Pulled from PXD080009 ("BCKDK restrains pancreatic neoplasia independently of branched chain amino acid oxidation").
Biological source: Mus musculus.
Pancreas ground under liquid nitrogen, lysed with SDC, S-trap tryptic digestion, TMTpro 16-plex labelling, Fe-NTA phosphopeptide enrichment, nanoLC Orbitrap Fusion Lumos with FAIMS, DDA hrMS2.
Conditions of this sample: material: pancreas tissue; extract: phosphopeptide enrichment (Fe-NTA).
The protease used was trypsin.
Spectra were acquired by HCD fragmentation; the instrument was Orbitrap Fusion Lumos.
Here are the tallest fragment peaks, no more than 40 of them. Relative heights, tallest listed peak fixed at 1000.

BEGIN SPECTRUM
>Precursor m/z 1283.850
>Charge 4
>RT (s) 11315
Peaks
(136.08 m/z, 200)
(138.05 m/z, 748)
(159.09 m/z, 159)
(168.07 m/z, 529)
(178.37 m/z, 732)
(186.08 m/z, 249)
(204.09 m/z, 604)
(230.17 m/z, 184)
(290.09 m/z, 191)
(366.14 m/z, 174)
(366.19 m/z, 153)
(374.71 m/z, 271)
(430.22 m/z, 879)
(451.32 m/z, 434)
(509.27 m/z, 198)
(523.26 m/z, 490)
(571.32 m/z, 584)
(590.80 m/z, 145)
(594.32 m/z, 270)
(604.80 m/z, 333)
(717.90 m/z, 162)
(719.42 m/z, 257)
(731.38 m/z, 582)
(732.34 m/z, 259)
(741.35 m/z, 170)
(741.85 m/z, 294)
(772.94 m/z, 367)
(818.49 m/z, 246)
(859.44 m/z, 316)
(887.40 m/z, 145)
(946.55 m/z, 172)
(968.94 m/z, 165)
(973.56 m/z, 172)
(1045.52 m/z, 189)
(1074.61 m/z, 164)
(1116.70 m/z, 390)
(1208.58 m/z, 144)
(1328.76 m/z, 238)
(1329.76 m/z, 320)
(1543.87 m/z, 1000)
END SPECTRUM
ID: (+304.21)-TMGHQWYWSYEYTDYEDLC(+57.02)FDSYMIPTNDLK(+304.21)PGELR
Confidence: 90%
Modifications: a TMTpro tag on the N-terminus, carbamidomethylation on C19 and a TMTpro tag on K31
Calculated mass: 5131.3640 Da
Explained intensity: 56%
Bonds covered: 11 of 35
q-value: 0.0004
Measured neutral mass: 5131.371 Da
Ion assignments: y11 1543.87, b5++ 430.22, y5 571.32, b4 731.38, b6++ 523.26, y7 1116.70, b7++ 604.80, y9-NH3 M+1 1329.76, b5 859.44, b9++ M+1 741.85, b3 594.32, b9-H2O++ 732.34, y9-NH3 1328.76, Imm-Y 136.08, b6 1045.52, internal PTNDLK(+304.21) 973.56, b9++ 741.35, b12++ 968.94, Imm-W 159.09, b4++ 366.19, b11++ 887.40, b7 1208.58